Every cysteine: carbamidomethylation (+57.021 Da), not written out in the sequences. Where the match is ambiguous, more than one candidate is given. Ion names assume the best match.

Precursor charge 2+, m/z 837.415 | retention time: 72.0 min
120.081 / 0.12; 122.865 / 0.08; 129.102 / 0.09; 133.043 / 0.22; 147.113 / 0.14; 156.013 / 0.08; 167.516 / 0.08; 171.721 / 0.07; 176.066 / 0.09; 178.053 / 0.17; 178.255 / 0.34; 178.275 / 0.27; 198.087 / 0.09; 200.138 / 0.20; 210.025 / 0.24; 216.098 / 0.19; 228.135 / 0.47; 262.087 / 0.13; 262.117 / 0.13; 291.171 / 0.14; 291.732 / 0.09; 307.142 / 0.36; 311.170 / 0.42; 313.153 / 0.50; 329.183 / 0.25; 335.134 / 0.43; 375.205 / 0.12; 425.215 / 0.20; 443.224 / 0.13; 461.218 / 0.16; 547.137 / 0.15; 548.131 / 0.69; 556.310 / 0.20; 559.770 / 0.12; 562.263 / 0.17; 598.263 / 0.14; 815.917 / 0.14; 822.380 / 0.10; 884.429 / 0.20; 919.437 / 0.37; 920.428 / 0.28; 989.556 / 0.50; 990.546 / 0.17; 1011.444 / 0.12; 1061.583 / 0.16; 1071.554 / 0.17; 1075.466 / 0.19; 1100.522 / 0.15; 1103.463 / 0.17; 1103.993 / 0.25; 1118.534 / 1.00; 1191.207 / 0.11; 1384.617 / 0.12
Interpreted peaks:
ion	m/z
y1	147.113
y2	307.142
y7	884.429
y9	1118.534
y9^2	559.770
b2	228.135
b3	329.183
b4	443.224
b5	556.310
y1-H2O	129.102
y9-H2O	1100.522
b3-H2O	311.170
b4-H2O	425.215
a2	200.138
int(PHTDF)	598.263
imm. F	120.081
imm. C(cam)	133.043
Proposed sequence: [Carbamyl]-ALTNLPHTDFTLCK 0.90
Share of listed intensity explained: 38%
Bonds covered: 7 of 13
Source protein: Eukaryotic translation initiation factor 3 subunit K (Eif3k, Q9DBZ5)
Protein positions: 73-86
Precursor neutral mass: 1672.815 Da

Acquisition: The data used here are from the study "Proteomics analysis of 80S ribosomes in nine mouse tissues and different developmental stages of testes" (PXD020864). The material is from Mus musculus. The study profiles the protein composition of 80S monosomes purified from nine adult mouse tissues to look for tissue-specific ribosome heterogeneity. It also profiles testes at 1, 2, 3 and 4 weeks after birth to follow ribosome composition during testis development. Experimental condition: material: liver; time: adult; extract: 80S ribosome (monosome) proteins. The digest was prepared with trypsin. How were the spectra acquired? On Orbitrap Fusion Lumos, using HCD.